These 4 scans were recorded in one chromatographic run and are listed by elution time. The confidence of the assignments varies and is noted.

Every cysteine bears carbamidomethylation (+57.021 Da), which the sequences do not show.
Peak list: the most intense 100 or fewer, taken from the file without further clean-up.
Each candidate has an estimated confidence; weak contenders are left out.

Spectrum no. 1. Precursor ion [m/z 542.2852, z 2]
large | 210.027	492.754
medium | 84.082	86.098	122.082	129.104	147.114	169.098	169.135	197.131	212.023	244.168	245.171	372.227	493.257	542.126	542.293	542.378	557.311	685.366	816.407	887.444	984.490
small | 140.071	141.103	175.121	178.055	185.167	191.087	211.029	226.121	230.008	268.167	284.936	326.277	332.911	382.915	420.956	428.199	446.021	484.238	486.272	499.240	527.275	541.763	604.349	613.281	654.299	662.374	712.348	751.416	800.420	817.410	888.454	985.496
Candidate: VPAMQANPQK (near certain)
Modified residues: none
Share of listed intensity explained: 55%
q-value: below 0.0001
Assigned peaks: 147.114 (y1) | 372.227 (y3) | 486.272 (y4) | 557.311 (y5) | 685.366 (y6) | 816.407 (y7) | 887.444 (y8) | 984.490 (y9) | 492.754 (y9^2) | 197.131 (b2) | 268.167 (b3) | 527.275 (b5) | 712.348 (b7) | 129.104 (y1-H2O) | 484.238 (y9-NH3^2) | 169.135 (a2) | 141.103 (int. PA-CO) | 169.098 (int. PA) | 226.121 (int. PQ) | 428.199 (int. PAMQ) | 499.240 (int. PAMQA) | 613.281 (int. PAMQAN) | 84.082 (immonium K-NH3) | 493.257 (y9^2 isotope) | 817.410 (y7 isotope) | 888.454 (y8 isotope) | 985.496 (y9 isotope)

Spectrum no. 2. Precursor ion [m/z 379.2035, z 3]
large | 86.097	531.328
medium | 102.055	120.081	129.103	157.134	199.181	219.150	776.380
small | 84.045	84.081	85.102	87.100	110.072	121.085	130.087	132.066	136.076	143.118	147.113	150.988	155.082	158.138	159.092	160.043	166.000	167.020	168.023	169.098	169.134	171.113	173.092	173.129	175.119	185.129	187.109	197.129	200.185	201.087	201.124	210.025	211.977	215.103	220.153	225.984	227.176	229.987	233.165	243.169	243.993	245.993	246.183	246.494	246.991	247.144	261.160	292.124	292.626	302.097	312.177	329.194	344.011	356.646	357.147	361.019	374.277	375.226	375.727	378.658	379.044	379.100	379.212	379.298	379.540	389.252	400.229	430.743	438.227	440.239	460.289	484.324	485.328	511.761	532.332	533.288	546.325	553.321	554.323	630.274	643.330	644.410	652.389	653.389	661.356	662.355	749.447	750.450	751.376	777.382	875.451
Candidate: IFVDDGDKVK (near certain)
Modified residues: none
Share of listed intensity explained: 38%
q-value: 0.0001
Assigned peaks: 147.113 (y1) | 246.183 (y2) | 374.277 (y3) | 546.325 (y5) | 661.356 (y6) | 776.380 (y7) | 875.451 (y8) | 438.227 (y8^2) | 511.761 (y9^2) | 261.160 (b2) | 129.103 (y1-H2O) | 130.087 (y1-NH3) | 233.165 (a2) | 84.081 (immonium K-NH3) | 86.097 (immonium L/I) | 120.081 (immonium F) | 87.100 (immonium L/I isotope) | 121.085 (immonium F isotope) | 662.355 (y6 isotope) | 777.382 (y7 isotope)

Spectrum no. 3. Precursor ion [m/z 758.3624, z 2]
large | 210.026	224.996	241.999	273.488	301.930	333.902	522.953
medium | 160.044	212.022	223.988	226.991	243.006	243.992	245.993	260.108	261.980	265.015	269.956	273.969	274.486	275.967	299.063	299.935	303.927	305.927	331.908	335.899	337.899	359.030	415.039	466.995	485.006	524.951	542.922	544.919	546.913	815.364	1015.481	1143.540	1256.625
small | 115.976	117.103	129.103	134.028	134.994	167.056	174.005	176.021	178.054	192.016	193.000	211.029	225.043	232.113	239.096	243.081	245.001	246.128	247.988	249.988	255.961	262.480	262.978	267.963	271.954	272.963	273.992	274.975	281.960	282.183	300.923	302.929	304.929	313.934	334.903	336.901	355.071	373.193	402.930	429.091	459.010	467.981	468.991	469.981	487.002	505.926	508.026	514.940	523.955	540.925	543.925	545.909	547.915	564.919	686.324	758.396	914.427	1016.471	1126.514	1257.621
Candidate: VCIQTVESGYMTK (likely) or VCIQTVESGFM[Oxidation]TK (long shot)
The fragments do not clearly separate these candidates.
Assigned peaks under the best match: 686.324 (y6) | 815.364 (y7) | 914.427 (y8) | 1015.481 (y9) | 1143.540 (y10) | 1256.625 (y11) | 260.108 (b2) | 373.193 (b3) | 129.103 (y1-H2O) | 1126.514 (y10-NH3) | 232.113 (a2) | 1257.621 (y11 isotope)

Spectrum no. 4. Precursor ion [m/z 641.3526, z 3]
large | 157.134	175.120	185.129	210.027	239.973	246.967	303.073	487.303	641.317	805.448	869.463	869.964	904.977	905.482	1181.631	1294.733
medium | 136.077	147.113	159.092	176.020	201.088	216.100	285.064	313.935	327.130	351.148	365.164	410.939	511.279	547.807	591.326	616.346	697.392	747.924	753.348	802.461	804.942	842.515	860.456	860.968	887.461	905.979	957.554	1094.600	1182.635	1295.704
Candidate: IAENTVLSHDLLEGALAR (near certain)
Modified residues: none
Share of listed intensity explained: 57%
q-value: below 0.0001
Assigned peaks: 175.120 (y1) | 487.303 (y5) | 616.346 (y6) | 842.515 (y8) | 957.554 (y9) | 1094.600 (y10) | 547.807 (y10^2) | 1181.631 (y11) | 591.326 (y11^2) | 1294.733 (y12) | 697.392 (y13^2) | 747.924 (y14^2) | 804.942 (y15^2) | 869.463 (y16^2) | 904.977 (y17^2) | 185.129 (b2) | 860.456 (y16-H2O^2) | 157.134 (a2) | 201.088 (int. AE) | 216.100 (int. NT) | 869.964 (y16^2 isotope) | 905.482 (y17^2 isotope) | 905.979 (y17^2 2nd isotope) | 1182.635 (y11 isotope)

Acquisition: Protease: trypsin. Data were collected on Q Exactive.